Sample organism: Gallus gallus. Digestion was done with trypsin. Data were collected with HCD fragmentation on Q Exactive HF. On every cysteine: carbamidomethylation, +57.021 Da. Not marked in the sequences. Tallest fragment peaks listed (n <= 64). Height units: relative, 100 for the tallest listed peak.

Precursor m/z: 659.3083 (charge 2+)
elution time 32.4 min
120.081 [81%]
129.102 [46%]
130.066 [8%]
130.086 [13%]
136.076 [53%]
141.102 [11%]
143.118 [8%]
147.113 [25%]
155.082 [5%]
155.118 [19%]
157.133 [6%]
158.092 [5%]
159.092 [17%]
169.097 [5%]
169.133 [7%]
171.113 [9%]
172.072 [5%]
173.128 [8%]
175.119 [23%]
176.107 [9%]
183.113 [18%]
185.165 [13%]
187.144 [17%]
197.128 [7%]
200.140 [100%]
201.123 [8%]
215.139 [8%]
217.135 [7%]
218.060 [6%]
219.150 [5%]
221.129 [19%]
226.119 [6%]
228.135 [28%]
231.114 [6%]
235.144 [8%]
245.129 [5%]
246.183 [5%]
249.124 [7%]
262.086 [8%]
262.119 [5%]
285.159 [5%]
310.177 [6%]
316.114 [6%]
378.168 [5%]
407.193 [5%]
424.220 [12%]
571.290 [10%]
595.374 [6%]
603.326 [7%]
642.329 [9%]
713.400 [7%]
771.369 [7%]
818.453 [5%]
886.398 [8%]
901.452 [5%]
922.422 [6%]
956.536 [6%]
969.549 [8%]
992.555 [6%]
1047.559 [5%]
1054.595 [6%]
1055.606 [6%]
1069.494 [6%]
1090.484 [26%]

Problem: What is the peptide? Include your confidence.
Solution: NIGFDEAFNYK
Match probability: 99%

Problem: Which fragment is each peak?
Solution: [(120.081, "immonium F"), (129.102, "y1-H2O"), (130.086, "y1-NH3"), (136.076, "immonium Y"), (143.118, "internal IG-CO"), (147.113, "y1"), (171.113, "internal IG"), (200.140, "a2"), (228.135, "b2"), (262.119, "internal FN"), (285.159, "b3"), (310.177, "y2"), (316.114, "internal DEA"), (407.193, "y3-NH3"), (424.220, "y3"), (571.290, "y4"), (642.329, "y5"), (771.369, "y6"), (886.398, "y7"), (1090.484, "y9")]

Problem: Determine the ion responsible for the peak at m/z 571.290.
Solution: Ion y4 is the peak at m/z 571.290: the last 4 residues (FNYK), charge 1+.

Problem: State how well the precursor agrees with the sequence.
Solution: The expected m/z is 659.3091, making the error -1.3 ppm.

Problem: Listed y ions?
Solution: y1, y2, y3, y4, y5, y6, y7 and y9.